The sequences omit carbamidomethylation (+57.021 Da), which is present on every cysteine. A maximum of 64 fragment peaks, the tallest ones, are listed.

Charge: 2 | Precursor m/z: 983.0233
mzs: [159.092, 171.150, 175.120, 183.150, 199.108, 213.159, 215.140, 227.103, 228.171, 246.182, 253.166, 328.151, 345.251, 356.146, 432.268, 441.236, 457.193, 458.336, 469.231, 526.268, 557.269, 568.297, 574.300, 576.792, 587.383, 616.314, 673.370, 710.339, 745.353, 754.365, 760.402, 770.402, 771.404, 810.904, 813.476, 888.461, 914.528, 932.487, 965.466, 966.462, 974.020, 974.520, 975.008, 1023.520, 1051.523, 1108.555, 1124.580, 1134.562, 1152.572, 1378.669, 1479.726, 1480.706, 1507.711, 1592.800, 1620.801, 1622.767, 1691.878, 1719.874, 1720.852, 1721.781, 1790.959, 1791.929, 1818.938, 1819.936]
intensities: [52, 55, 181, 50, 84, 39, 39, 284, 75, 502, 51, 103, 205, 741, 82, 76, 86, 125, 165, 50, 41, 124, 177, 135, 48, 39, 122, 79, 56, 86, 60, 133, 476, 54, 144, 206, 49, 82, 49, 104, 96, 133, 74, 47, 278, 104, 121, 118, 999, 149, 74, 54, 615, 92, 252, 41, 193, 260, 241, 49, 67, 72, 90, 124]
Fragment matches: nothing assigned
ID: no peptide assigned
Observed mass: 1964.032 Da

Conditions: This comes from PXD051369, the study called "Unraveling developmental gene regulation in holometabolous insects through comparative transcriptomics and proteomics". The sample originates from Bombyx mori. Recorded for this sample: material: whole animal; time: pupa, day 3 post-pupation; stage: pupa. Proteins were subjected to digestion with trypsin. The mass spectrometer used was Orbitrap Exploris 480, with HCD as the fragmentation method.